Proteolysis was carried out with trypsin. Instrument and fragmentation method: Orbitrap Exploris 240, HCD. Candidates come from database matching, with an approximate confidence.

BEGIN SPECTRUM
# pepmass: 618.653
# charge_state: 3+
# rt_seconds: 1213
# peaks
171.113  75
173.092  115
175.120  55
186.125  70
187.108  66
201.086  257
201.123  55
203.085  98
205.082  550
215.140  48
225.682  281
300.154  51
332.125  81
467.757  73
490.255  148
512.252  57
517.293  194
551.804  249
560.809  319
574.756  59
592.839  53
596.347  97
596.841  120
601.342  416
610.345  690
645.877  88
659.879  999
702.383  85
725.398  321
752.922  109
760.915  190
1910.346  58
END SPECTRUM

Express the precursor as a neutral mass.
Neutral mass = 3 × (m/z − 1.00728) = 1852.937 Da.

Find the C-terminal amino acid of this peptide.
Aspartate, written D.

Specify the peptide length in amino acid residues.
Its length is 18 residues.

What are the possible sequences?
LSGKPTHVNVSVVMAEAD
Reliability: 99%
Also possible: nothing close

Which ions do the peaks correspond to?
659.879: b13^2+; 610.345: b12^2+; 205.082: y2; 601.342: b12-H2O^2+; 725.398: b14^2+; 560.809: b11^2+; 201.086: int(AE); 551.804: b11-H2O^2+; 517.293: b10^2+; 760.915: b15^2+; 173.092: int(AE-CO); 203.085: int(MA); 332.125: int(MAE); 467.757: b9^2+; 186.125: int(GK); 187.108: int(VS); 201.123: b2

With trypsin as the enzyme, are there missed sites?
No.